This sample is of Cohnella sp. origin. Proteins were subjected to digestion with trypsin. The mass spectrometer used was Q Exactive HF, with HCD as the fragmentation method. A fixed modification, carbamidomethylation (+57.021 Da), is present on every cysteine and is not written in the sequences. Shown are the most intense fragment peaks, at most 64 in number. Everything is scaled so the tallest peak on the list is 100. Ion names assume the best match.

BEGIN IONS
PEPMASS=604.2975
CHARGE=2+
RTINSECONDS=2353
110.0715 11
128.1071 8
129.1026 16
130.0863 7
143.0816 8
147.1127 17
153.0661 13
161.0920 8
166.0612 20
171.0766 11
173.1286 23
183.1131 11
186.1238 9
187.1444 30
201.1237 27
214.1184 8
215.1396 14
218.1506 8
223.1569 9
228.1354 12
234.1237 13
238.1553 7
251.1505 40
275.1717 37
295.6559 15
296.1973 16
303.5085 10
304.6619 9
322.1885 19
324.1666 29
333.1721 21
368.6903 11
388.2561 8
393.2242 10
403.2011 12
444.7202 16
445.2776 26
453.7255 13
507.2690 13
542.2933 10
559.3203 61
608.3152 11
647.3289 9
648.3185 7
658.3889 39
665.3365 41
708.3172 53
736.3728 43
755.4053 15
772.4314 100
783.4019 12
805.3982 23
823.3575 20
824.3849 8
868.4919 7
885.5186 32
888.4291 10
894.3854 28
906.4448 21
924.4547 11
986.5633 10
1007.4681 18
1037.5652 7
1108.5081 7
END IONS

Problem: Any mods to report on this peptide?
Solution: No, there is none to report.

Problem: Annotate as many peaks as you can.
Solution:
129.10 → y1-H2O
130.09 → y1-NH3
147.11 → y1
173.13 → a2
183.11 → b2-H2O
201.12 → b2
296.20 → b3-H2O
708.32 → y6
894.39 → y8
1007.47 → y9
1108.51 → y10

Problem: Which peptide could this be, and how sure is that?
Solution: VTIADPYGDEK
P(correct): 0.98